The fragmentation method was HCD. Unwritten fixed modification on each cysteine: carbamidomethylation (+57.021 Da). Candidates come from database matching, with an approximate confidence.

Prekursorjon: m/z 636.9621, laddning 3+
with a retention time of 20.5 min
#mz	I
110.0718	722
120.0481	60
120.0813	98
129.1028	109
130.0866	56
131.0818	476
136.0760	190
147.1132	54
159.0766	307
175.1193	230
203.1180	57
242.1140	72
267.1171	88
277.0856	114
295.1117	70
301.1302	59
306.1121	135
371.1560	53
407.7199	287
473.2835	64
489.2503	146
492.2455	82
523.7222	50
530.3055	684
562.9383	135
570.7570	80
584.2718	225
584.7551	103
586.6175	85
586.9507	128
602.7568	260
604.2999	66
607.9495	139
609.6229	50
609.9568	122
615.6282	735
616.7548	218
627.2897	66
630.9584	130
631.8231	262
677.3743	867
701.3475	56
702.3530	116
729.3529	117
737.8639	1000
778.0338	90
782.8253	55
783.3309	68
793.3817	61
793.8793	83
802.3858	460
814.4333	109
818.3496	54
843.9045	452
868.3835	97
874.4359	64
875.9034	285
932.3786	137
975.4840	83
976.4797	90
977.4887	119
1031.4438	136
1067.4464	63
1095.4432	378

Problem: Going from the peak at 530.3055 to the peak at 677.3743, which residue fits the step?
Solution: A difference of 147.0688 is observed; it matches phenylalanine (F), residue mass 147.0684.

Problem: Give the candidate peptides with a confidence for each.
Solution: {"SAM(ox)EPDREYHFGQAVR": 0.99}

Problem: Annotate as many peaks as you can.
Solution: 175.1193 (y1); 473.2835 (y4); 530.3055 (y5); 677.3743 (y6); 814.4333 (y7); 407.7199 (y7 2+); 977.4887 (y8); 489.2503 (y8 2+); 631.8231 (y10 2+); 737.8639 (y12 2+); 802.3858 (y13 2+); 875.9034 (y14 2+); 584.2718 (y14 3+); 607.9495 (y15 3+); 159.0766 (b2); 306.1121 (b3); 932.3786 (b8); 1095.4432 (b9); 616.7548 (b10 2+); 782.8253 (b13 2+); 818.3496 (b14 2+); 729.3529 (y12-NH3 2+); 793.3817 (y13-H2O 2+); 793.8793 (y13-NH3 2+); 843.9045 (y14-CH4SO 2+); 242.1140 (b3-CH4SO); 371.1560 (b4-CH4SO); 868.3835 (b8-CH4SO); 1031.4438 (b9-CH4SO); 131.0818 (a2); 1067.4464 (a9); 615.6282 (precursor-CH4SO 3+); 630.9584 (precursor-H2O 3+); 277.0856 (internal M(ox)E); 301.1302 (internal YH); 110.0718 (imm. H); 120.0813 (imm. F); 136.0760 (imm. Y); 783.3309 (b13 2+ iso1)